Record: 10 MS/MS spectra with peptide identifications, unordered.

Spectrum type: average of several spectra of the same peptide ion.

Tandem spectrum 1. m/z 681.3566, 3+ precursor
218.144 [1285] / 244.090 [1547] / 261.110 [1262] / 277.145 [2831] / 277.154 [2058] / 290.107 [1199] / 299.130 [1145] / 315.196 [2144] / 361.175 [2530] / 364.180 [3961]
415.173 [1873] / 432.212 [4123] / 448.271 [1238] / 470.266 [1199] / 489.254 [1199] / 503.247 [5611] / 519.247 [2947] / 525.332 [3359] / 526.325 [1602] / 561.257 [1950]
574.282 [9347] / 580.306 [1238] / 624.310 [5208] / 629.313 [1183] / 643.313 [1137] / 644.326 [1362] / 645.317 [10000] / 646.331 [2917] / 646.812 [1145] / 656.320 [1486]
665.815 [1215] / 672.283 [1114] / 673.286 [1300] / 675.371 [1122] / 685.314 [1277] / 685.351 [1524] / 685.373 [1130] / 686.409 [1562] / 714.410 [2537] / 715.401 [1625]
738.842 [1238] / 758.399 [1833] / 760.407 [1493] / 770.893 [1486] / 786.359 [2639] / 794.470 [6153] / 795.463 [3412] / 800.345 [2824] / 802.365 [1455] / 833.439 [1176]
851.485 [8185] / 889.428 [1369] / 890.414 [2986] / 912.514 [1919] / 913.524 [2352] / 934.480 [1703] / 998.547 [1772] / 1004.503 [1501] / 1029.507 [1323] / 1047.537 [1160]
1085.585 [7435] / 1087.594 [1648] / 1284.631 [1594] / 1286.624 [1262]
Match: KVPLFEPTADGELAAAAGER (prob. 90%)
Fragment assignments: 361.18: y3, 432.21: y4, 503.25: y5, 574.28: y6, 645.32: y7, 758.40: y8, 714.41: b6, 912.51: b8, 1284.63: b12, 934.48: b19++, 686.41: a6, 244.09: internal ADG, 415.17: internal DGEL, 685.35: internal PLFEPT

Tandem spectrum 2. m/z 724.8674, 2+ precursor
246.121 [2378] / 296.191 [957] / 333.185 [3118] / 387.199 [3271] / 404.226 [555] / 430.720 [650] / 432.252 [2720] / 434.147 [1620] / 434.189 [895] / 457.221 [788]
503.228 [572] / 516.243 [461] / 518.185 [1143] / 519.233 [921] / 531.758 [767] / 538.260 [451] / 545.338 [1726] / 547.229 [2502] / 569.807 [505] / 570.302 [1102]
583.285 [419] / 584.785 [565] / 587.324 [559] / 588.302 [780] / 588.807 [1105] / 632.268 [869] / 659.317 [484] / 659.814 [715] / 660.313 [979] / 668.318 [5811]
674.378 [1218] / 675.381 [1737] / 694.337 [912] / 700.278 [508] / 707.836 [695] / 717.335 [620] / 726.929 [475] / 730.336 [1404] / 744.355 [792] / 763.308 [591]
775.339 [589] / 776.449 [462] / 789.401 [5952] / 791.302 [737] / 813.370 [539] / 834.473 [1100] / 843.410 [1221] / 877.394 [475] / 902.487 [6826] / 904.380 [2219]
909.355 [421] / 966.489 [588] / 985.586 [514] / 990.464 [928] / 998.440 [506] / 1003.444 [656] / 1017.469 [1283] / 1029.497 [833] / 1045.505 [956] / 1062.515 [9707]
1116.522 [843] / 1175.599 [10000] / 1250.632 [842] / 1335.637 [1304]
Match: IC(+57.02)LC(+57.02)LDEIVWK (prob. 99%)
Fragment assignments: 333.19: y2, 432.25: y3, 545.34: y4, 674.38: y5, 789.40: y6, 902.49: y7, 1062.52: y8, 531.76: y8++, 1175.60: y9, 588.30: y9++, 1335.64: y10, 668.32: y10++, 387.20: b3, 547.23: b4, 660.31: b5, 775.34: b6, 904.38: b7, 1017.47: b8, 1116.52: b9, 659.32: y10-H2O++, 246.12: a2, 519.23: a4, 434.15: internal C(+57.02)LC(+57.02), 457.22: internal DEIV, 518.19: internal C(+57.02)LDE, 588.81: y9++ iso1, 659.81: y10-H2O++ iso1

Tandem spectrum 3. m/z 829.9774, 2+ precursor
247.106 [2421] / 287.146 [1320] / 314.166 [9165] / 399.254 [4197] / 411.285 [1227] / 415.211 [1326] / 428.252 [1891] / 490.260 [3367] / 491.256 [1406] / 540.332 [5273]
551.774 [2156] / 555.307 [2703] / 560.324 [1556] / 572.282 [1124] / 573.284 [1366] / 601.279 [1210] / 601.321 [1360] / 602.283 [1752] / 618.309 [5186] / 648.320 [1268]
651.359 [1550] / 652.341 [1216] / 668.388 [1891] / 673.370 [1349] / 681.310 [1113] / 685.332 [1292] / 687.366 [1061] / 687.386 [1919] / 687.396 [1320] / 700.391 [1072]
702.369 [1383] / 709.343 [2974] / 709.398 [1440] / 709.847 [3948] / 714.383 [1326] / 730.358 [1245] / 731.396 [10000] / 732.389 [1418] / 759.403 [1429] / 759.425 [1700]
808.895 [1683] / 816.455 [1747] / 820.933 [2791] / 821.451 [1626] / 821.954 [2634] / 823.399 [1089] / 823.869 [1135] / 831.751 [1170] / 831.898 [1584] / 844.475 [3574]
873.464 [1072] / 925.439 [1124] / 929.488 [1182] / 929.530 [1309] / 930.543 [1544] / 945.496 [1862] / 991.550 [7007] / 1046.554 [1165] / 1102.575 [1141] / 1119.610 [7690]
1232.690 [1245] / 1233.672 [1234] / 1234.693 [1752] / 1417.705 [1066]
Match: IEALIQFILQQGASK (prob. 99%)
Fragment assignments: 490.26: y5, 618.31: y6, 731.40: y7, 844.48: y8, 991.55: y9, 1119.61: y10, 1232.69: y11, 673.37: y12++, 314.17: b3, 540.33: b5, 668.39: b6, 601.28: y6-NH3, 714.38: y7-NH3, 1102.58: y10-NH3, 551.77: y10-NH3++, 700.39: y13-NH3++, 651.36: b6-NH3, 821.45: parent-NH3++, 491.26: y5 iso1, 732.39: y7 iso1, 821.95: parent-NH3++ iso1

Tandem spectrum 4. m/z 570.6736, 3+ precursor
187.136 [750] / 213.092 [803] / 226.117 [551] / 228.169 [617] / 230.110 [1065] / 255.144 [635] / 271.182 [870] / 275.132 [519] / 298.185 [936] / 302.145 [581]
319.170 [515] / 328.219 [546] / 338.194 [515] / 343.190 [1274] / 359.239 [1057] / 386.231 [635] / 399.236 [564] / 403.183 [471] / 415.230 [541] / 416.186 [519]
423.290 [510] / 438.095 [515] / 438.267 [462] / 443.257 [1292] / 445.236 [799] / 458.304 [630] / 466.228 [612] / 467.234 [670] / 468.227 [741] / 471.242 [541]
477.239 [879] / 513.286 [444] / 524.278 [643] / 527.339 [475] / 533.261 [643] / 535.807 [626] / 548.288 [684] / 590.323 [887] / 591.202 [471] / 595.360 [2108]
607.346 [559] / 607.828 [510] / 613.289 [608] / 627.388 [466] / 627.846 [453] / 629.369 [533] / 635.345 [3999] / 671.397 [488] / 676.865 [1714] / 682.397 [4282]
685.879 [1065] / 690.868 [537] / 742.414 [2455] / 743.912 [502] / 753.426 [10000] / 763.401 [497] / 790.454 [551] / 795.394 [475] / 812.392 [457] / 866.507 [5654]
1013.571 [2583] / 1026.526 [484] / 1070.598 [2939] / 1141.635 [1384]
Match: ILITGAAGFIASHVAIR (prob. 99%)
Fragment assignments: 359.24: y3, 458.30: y4, 595.36: y5, 298.19: y5++, 682.40: y6, 753.43: y7, 866.51: y8, 1013.57: y9, 1070.60: y10, 535.81: y10++, 1141.64: y11, 635.35: y13++, 685.88: y14++, 742.41: y15++, 271.18: y2-NH3, 676.87: y14-H2O++, 790.45: y16-NH3++, 423.29: b4-H2O, 230.11: internal TGA, 328.22: internal LIT, 343.19: internal ITGA

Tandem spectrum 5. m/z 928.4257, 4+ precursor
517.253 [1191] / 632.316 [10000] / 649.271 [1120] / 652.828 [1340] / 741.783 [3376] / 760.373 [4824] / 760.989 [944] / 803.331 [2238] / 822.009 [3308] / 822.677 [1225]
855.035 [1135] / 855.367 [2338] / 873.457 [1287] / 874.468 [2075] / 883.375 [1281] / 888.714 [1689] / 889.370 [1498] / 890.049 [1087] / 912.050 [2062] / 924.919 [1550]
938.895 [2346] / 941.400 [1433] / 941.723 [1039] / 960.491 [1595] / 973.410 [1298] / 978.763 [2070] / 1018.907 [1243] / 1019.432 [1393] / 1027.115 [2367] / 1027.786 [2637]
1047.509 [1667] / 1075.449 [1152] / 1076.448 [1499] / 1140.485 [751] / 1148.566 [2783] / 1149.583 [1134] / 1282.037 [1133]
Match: HHDSSASNYMHSGAPPTVC(+57.02)IQEGVTSSLQPSDSVK (prob. 90%)
Fragment assignments: 632.32: y6, 760.37: y7, 873.46: y8, 960.49: y9, 1047.51: y10, 1148.57: y11, 652.83: y13++, 741.78: b14++, 938.90: b18++, 1018.91: b19++, 1075.45: b20++, 822.01: b23+++, 1282.04: b24++, 855.04: b24+++, 888.71: b25+++, 1027.12: b29+++, 517.25: y5-H2O, 855.37: b24+++ iso1, 1149.58: y11 iso1

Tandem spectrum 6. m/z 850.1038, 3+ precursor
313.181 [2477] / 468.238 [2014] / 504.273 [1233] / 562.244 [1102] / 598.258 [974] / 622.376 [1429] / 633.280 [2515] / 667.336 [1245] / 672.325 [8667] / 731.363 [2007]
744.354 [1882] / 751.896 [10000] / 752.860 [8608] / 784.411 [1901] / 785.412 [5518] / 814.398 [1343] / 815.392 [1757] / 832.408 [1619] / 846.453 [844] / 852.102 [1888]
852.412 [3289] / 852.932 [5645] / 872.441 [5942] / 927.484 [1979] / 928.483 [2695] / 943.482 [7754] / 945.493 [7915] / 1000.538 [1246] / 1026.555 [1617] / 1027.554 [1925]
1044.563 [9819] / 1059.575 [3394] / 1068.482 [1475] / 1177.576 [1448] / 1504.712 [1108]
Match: LFGPSTQTLVPTESFASLGFGYTK (prob. 90%)
Fragment assignments: 468.24: y4, 672.33: y6, 785.41: y7, 872.44: y8, 943.48: y9, 1177.58: y11, 1504.71: y14, 752.86: y14++, 731.36: b7, 832.41: b8, 945.49: b9, 1044.56: b10, 744.35: y14-NH3++, 814.40: b8-H2O, 815.39: b8-NH3, 927.48: b9-H2O, 1026.56: b10-H2O, 562.24: internal PTESF, 633.28: internal PTESFA, 1027.55: b10-H2O iso1

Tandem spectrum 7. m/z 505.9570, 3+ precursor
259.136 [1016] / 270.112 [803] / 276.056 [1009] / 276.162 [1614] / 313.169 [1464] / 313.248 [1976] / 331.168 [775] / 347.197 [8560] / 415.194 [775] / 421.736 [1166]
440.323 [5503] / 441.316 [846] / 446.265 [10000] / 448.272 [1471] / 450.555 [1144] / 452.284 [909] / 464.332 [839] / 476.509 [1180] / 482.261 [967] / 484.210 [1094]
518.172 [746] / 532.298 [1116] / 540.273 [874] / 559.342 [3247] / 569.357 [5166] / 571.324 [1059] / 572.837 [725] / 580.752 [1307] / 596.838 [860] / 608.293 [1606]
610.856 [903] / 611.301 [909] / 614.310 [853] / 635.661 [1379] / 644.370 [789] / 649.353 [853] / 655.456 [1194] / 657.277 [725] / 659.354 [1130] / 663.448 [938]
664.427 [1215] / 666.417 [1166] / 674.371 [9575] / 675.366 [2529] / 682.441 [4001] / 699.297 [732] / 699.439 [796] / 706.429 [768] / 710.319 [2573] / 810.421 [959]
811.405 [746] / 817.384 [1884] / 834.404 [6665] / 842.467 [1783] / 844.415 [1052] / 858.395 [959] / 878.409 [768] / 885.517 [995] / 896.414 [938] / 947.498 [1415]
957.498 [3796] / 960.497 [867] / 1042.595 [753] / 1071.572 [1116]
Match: KLVVEIC(+57.02)DIVATR (prob. 99%)
Fragment assignments: 276.16: y2, 347.20: y3, 446.27: y4, 559.34: y5, 674.37: y6, 834.40: y7, 947.50: y8, 440.32: b4, 569.36: b5, 682.44: b6, 842.47: b7, 421.74: b7++, 957.50: b8, 259.14: y2-NH3, 817.38: y7-NH3, 664.43: b6-H2O, 313.25: a3, 276.06: internal C(+57.02)D, 675.37: y6 iso1

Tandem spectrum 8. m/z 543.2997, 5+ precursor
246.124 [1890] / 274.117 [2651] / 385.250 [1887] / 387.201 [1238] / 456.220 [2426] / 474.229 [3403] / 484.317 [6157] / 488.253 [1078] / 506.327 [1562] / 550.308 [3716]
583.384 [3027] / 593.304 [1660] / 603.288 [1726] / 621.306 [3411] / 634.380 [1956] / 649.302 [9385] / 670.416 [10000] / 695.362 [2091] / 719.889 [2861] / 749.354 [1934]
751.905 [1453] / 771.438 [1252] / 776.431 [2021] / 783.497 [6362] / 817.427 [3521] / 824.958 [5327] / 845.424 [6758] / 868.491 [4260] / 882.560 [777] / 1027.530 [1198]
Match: LC(+57.02)LSFQLTTPLGHTFKPHQVFLK (prob. 99%)
Fragment assignments: 506.33: y4, 634.38: y5, 771.44: y6, 868.49: y7, 719.89: y12++, 776.43: y13++, 824.96: y14++, 550.31: y14+++, 274.12: b2, 387.20: b3, 474.23: b4, 749.35: b6, 456.22: b4-H2O, 603.29: b5-H2O, 246.12: a2

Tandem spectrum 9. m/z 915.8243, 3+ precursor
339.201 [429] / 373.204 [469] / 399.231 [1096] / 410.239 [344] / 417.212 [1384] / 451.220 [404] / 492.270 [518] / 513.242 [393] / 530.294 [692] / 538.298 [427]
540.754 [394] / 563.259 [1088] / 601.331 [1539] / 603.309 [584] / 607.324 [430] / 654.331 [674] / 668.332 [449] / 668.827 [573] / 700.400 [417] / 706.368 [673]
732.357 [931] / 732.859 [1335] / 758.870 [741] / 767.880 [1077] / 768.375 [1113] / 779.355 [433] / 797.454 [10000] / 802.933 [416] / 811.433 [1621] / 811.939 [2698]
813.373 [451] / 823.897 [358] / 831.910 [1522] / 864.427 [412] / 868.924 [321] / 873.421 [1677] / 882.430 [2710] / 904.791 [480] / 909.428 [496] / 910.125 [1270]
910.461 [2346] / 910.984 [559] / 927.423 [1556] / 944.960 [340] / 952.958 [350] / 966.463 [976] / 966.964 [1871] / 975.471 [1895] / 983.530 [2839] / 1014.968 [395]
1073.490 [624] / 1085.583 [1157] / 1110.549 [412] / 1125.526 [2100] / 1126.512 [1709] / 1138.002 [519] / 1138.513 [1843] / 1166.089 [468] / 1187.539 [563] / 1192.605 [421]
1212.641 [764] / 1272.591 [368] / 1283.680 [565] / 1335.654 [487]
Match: KIHAAGFSNPTPIQAQTWPVALQNR (prob. 90%)
Fragment assignments: 417.21: y3, 530.29: y4, 601.33: y5, 700.40: y6, 797.45: y7, 399.23: y7++, 983.53: y8, 492.27: y8++, 1212.64: y10, 1283.68: y11, 706.37: y12++, 811.43: y14++, 910.13: parent-NH3+++, 339.20: internal PIQ, 410.24: internal PIQA, 513.24: internal QTWP, 538.30: internal PIQAQ, 811.94: y14++ iso1, 910.46: parent-NH3+++ iso1

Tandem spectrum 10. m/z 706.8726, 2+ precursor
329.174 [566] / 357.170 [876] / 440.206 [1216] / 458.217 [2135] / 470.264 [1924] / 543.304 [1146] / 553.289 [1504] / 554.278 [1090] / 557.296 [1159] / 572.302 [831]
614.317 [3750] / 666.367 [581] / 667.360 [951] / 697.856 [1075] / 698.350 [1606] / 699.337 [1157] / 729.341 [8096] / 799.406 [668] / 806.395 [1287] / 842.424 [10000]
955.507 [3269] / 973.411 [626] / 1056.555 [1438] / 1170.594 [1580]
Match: LENTLLDGSPTPR (prob. 99%)
Fragment assignments: 470.26: y4, 557.30: y5, 614.32: y6, 729.34: y7, 842.42: y8, 955.51: y9, 1056.56: y10, 1170.59: y11, 357.17: b3, 458.22: b4, 799.41: b7, 440.21: b4-H2O, 553.29: b5-H2O, 554.28: b5-NH3, 666.37: b6-H2O, 667.36: b6-NH3, 329.17: a3, 697.86: parent-H2O++, 698.35: parent-NH3++

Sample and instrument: The sample originates from Zea mays. Fragmented by CID.